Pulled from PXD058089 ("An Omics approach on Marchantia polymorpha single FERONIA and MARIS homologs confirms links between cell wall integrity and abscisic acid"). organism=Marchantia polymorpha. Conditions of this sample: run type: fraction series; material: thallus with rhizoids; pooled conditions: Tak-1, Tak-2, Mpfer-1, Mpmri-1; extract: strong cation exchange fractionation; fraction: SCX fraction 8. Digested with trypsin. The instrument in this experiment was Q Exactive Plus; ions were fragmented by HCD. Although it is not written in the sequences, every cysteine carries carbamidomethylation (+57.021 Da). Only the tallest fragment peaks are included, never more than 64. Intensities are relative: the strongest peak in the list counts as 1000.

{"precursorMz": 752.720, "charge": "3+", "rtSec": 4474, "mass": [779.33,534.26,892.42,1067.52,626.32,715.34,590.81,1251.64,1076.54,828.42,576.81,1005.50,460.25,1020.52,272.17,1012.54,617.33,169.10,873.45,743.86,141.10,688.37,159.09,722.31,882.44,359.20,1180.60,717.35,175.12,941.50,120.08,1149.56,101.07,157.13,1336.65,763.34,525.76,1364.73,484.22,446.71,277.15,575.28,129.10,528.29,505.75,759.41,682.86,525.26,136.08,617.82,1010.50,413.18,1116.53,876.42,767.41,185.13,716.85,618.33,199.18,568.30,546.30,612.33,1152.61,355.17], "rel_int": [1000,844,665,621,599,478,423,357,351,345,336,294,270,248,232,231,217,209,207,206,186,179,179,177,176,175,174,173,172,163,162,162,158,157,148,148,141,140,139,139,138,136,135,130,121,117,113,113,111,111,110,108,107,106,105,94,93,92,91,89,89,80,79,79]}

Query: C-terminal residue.
Arginine, R.

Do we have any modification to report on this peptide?
Yes. What should be reported: oxidation on M17.

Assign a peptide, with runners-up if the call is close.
{"SGVQRPAADQGIAIIGM[Oxidation]DTSPR": "confident, 99%"}

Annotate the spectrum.
101.07: immonium Q
141.10: int PA-CO
157.13: int IA-CO
169.10: int PA
175.12: y1
185.13: int IA
272.17: y2
359.20: y3
446.71: y8(2+)
460.25: y4
505.75: b10(2+)
525.26: b11-H2O(2+)
525.76: b11-NH3(2+)
528.29: b5
534.26: b11(2+)
575.28: y5
590.81: b12(2+)
617.82: b13-NH3(2+)
626.32: b13(2+)
682.86: b14(2+)
715.34: y7-CH4SO
722.31: y6
759.41: b16-NH3(2+)
767.41: b8
779.33: y7
828.42: y8-CH4SO
882.44: b9
892.42: y8
941.50: y9-CH4SO
1005.50: y9
1010.50: b10
1012.54: y10-CH4SO
1067.52: b11
1076.54: y10
1152.61: a12
1180.60: b12
1251.64: b13
1364.73: b14

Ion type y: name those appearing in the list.
y1, y2, y3, y4, y5, y6, y7, y8, y9 and y10.

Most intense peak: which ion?
At m/z 779.33 the ion is y7, which denotes the last 7 residues (GMDTSPR), charge 1+.

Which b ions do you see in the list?
b5, b8, b9, b10, b11, b12, b13 and b14.

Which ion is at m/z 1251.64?
The signal at m/z 1251.64 corresponds to b13, namely the first 13 residues (SGVQRPAADQGIA), charge 1+.